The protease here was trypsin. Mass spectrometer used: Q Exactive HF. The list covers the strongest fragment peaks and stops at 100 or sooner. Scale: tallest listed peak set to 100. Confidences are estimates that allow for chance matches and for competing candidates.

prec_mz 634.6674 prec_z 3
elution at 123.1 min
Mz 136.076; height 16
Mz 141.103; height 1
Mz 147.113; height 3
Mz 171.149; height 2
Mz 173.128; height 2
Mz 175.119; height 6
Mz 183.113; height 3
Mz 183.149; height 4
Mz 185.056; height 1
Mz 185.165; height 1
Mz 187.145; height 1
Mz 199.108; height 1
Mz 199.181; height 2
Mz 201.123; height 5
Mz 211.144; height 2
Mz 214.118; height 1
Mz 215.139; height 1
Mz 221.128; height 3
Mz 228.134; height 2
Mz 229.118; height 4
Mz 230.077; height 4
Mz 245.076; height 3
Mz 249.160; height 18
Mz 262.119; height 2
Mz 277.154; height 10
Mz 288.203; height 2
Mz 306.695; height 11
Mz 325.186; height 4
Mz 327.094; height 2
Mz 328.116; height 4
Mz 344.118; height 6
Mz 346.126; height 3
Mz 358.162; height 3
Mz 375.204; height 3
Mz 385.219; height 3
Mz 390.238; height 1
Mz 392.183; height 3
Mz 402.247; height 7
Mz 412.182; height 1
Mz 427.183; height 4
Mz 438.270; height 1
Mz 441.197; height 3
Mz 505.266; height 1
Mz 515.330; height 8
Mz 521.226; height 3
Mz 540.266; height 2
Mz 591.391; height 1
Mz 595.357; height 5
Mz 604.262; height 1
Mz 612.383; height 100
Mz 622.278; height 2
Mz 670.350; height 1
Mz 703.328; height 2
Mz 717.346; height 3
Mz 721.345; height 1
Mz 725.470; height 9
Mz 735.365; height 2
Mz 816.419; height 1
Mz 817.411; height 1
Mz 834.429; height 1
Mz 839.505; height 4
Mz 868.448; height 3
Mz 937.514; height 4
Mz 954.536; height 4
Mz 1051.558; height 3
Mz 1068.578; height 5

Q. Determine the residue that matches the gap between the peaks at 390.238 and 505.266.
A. Gap 115.028: aspartate (D), residue mass 115.027.

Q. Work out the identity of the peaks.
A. 175.12 [y1 +R], 288.20 [y2 +L], 402.25 [y3 +N], 515.33 [y4 +L], 612.38 [y5 +P], 306.70 [y5^2], 725.47 [y6 +I], 839.51 [y7 +N], 954.54 [y8 +D], 1068.58 [y9 +N], 277.15 [b2 +LY], 390.24 [b3 +I], 505.27 [b4 +D], 735.37 [b6 +ET], 834.43 [b7 +V], 385.22 [y3-17], 595.36 [y5-17], 937.51 [y8-17], 1051.56 [y9-17], 717.35 [b6-18], 816.42 [b7-18], 249.16 [a2], 173.13 [internal-TV-28], 183.11 [internal-TV-18], 183.15 [internal-IP-28], 201.12 [internal-TV], 211.14 [internal-IP], 214.12 [internal-VN], 228.13 [internal-NI], 229.12 [internal-ID], 230.08 [internal-ND], 245.08 [internal-DE], 325.19 [internal-NIP], 328.12 [internal-DET-18], 344.12 [internal-NDN], 346.13 [internal-DET], 358.16 [internal-IDE], 392.18 [internal-YID], 438.27 [internal-NIPL], 521.23 [internal-YIDE], 136.08 [immonium Y]

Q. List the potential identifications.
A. LYIDETVNDNIPLNLR (very high, 99%)

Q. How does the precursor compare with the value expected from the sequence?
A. That is an error of -4.8 ppm, since the calculated m/z is 634.6704.

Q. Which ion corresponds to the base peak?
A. The peak at m/z 612.383 belongs to y5, i.e. the last 5 residues (PLNLR), charge 1+.

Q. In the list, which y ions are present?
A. y1, y2, y3, y4, y5, y6, y7, y8 and y9.

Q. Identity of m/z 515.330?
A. For m/z 515.330, the assignment is y4: the last 4 residues (LNLR), charge 1+.